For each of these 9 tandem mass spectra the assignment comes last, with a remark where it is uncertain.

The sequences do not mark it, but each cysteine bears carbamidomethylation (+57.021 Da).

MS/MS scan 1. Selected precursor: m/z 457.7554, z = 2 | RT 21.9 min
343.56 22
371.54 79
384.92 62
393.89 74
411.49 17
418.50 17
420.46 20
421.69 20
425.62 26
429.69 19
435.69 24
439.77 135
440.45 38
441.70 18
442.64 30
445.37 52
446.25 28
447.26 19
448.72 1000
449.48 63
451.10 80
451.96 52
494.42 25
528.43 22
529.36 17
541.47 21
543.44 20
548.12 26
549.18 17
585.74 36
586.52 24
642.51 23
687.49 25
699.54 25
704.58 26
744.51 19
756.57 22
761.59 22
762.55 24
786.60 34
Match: GASGTFQLK[+6.0201]
Confidence: 0.99
Modified residues: a heavy SILAC label on K9
Formula: C34[13C]6H65N11O13
Bonds covered: 5 of 8
Protein match: Heterochromatin protein 1-binding protein 3 (HP1BP3, Q5SSJ5)
Residues: 321-329
Matched peaks: 448.72 is prec-H2O^2+ | 541.47 is y4 | 642.51 is y5 | 699.54 is y6 | 744.51 is b8-H2O | 762.55 is b8 | 786.60 is y7

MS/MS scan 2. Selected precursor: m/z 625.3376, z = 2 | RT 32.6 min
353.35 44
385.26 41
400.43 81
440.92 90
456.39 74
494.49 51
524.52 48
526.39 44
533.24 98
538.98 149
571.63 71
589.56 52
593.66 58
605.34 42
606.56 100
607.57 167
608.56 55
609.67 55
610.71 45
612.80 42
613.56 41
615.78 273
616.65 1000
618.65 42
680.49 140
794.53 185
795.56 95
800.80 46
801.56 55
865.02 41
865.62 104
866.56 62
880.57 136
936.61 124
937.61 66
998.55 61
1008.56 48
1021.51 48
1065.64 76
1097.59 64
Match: ALEAANGELEVK[+6.0201]
Confidence: 0.99
Modified residues: a heavy SILAC label on K12
Formula: C47[13C]6H90N14O20
Bonds covered: 8 of 11
Protein match: Keratin, type I cytoskeletal 19 (KRT19, P08727)
Residues: 100-111
Matched peaks: 385.26 is b4 | 456.39 is b5 | 494.49 is y4 | 533.24 is y10^2+ | 616.65 is prec-H2O^2+ | 680.49 is y6 | 794.53 is y7 | 795.56 is y7 iso1 | 865.62 is y8 | 866.56 is y8 iso1 | 936.61 is y9 | 937.61 is y9 iso1 | 998.55 is b10 | 1065.64 is y10 | 1097.59 is b11

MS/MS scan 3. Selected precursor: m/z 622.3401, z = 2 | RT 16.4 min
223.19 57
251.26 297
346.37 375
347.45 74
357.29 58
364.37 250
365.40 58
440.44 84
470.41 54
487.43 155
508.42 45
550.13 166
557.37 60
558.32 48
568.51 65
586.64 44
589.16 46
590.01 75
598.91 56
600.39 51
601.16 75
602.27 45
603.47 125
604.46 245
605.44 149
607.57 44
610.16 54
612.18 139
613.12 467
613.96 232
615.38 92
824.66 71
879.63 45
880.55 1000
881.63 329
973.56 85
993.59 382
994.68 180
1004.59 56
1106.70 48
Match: HLIPAANTGESK[+6.0201]
Confidence: 0.80
Not ruled out: none of these, probability 0.20
Matched peaks: 251.26 is b2 | 346.37 is b3-H2O | 364.37 is b3 | 365.40 is b3 iso1 | 603.47 is b6 | 613.12 is prec-H2O^2+ | 880.55 is y9 | 881.63 is y9 iso1 | 993.59 is y10 | 994.68 is y10 iso1 | 1004.59 is b10 | 1106.70 is y11

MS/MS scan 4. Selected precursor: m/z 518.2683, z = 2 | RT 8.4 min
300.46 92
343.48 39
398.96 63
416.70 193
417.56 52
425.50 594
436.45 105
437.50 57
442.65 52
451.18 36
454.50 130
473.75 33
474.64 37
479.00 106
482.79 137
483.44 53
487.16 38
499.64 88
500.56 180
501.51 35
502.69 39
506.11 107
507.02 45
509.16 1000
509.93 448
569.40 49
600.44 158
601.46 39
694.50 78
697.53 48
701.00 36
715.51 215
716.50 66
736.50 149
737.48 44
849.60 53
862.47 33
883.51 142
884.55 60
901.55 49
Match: ADK[+6.0201]DYHFK[+6.0201]
Confidence: 0.99
Modified residues: a heavy SILAC label on K3 and a heavy SILAC label on K8
Formula: C35[13C]12H66N12O14
Bonds covered: 6 of 7
Protein match: Nucleophosmin (NPM1, P06748)
Residues: 25-32
Matched peaks: 300.46 is y2 or b5^2+ | 425.50 is y6^2+ | 436.45 is b4 | 482.79 is y7^2+ | 509.16 is prec-H2O^2+ | 600.44 is y4 | 601.46 is y4 iso1 | 697.53 is y5-H2O | 715.51 is y5 | 716.50 is y5 iso1 | 736.50 is b6 | 737.48 is b6 iso1 | 849.60 is y6 | 883.51 is b7 | 884.55 is b7 iso1

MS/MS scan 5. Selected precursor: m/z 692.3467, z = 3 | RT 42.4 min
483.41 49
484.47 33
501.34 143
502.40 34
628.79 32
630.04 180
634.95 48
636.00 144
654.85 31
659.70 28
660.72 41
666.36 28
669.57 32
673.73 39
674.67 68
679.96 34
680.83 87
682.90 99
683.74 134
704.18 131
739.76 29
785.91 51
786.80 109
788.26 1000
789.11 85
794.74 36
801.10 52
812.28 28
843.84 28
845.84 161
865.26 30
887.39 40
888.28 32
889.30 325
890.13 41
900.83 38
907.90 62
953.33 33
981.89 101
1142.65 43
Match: LGQSDPAPLQHQMDIYQK[+6.0201]
Confidence: 0.90
Modified residues: a heavy SILAC label on K18
Formula: C84[13C]6H141N25O29S
Bonds covered: 6 of 17
Protein match: Transketolase (TKT, P29401)
Residues: 187-204
Matched peaks: 501.34 is b5 | 502.40 is b5 iso1 | 630.04 is y16-H2O^3+ or y16-NH3^3+ | 636.00 is y16^3+ | 704.18 is y11^2+ | 788.26 is y13^2+ | 845.84 is y14^2+ | 889.30 is y15^2+ | 981.89 is y17^2+

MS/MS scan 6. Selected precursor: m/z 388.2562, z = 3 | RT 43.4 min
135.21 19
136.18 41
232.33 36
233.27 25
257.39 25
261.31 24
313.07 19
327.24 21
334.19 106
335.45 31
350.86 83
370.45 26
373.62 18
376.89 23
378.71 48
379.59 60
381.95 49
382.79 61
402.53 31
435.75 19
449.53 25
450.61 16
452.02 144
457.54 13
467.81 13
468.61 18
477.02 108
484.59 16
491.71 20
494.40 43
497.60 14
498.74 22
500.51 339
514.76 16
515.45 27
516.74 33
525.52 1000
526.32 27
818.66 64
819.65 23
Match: LPK[+6.0201]PVQDLIK[+6.0201]
Confidence: 0.95
Modified residues: a heavy SILAC label on K3 and a heavy SILAC label on K10
Formula: C42[13C]12H95N13O14
Bonds covered: 6 of 9
Protein match: Poly [ADP-ribose] polymerase 1 (PARP1, P09874)
Residues: 665-674
Matched peaks: 136.18 is y1-NH3 | 335.45 is b6^2+ | 350.86 is y9^3+ | 379.59 is y3 | 449.53 is b8^2+ | 477.02 is y8^2+ | 494.40 is y4 | 525.52 is y9^2+ | 818.66 is y7 | 819.65 is y7 iso1

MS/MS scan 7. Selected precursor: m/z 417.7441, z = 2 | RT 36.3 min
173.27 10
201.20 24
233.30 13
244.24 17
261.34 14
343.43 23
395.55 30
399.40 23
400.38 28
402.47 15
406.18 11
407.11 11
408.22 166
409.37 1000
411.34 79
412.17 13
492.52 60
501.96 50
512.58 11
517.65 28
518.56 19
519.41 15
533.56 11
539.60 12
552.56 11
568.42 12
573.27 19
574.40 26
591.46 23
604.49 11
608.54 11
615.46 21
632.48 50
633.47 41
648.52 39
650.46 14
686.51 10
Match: WGVPIEK[+6.0201]
Confidence: 0.90
Modified residues: a heavy SILAC label on K7
Formula: C34[13C]6H61N9O10
Bonds covered: 4 of 6
Protein match: DNA topoisomerase 1 (TOP1, P11387)
Residues: 736-742
Matched peaks: 343.43 is b3 | 395.55 is y3 | 492.52 is y4 | 574.40 is y5-NH3 | 591.46 is y5 | 648.52 is y6

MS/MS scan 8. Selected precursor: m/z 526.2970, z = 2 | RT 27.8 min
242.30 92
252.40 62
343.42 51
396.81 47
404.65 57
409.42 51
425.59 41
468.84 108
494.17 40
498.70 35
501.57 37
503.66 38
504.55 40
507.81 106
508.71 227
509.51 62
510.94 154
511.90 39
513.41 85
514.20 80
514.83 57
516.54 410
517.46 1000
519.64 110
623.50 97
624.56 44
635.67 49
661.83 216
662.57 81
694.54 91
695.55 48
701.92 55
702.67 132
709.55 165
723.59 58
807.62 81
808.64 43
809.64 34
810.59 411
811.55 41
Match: LQTPNTFPK[+6.0201]
Confidence: 0.85
Not ruled out: none of these, probability 0.15
Modified residues: a heavy SILAC label on K9
Formula: C42[13C]6H76N12O14
Bonds covered: 2 of 8
Protein match: Nucleolar and coiled-body phosphoprotein 1 (NOLC1, Q14978)
Residues: 605-613
Matched peaks: 242.30 is b2 | 343.42 is b3 | 517.46 is prec-H2O^2+ | 709.55 is y6 | 810.59 is y7 | 811.55 is y7 iso1

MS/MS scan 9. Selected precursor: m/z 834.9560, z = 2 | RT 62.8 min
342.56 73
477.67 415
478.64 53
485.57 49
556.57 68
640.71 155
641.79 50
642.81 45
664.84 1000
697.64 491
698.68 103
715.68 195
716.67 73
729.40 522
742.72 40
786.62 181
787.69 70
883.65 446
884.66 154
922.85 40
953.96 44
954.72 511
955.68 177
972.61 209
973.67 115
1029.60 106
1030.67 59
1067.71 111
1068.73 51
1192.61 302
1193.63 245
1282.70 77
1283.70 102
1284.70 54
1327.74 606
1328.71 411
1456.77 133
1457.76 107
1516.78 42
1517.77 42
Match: IVEPYIAWGYPNLK[+6.0201]
Confidence: 0.99
Modified residues: a heavy SILAC label on K14
Formula: C76[13C]6H119N17O20
Bonds covered: 9 of 13
Protein match: Large ribosomal subunit protein uL30 (RPL7, P18124)
Residues: 135-148
Matched peaks: 342.56 is b3 | 477.67 is y4 | 478.64 is y4 iso1 | 640.71 is y5 | 641.79 is y5 iso1 | 664.84 is y11^2+ | 697.64 is y6 | 698.68 is y6 iso1 | 715.68 is b6 | 716.67 is b6 iso1 | 786.62 is b7 | 787.69 is b7 iso1 | 883.65 is y7 | 884.66 is y7 iso1 | 954.72 is y8 | 955.68 is y8 iso1 | 972.61 is b8 | 973.67 is b8 iso1 | 1029.60 is b9 | 1030.67 is b9 iso1 | 1067.71 is y9 | 1068.73 is y9 iso1 | 1192.61 is b10 | 1193.63 is b10 iso1 | 1327.74 is y11 | 1328.71 is y11 iso1 | 1456.77 is y12 | 1457.76 is y12 iso1 | 1516.78 is b13 | 1517.77 is b13 iso1

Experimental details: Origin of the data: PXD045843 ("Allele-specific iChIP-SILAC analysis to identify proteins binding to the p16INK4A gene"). The sample originates from Homo sapiens. SILAC heavy/light cells mixed, anti-FLAG iChIP, short SDS-PAGE cut into 6 gel pieces, in-gel trypsin digestion; nano-LC C18 reversed phase on LTQ Orbitrap Velos. Experimental condition: strain: HCT116; material: cells; treatment: anti-FLAG immunoprecipitation (iChIP of p16INK4A locus). The enzyme used for digestion was trypsin. Setup: LTQ Orbitrap Velos, CID. Fragments were measured at unit resolution, so match them within 0.5 m/z.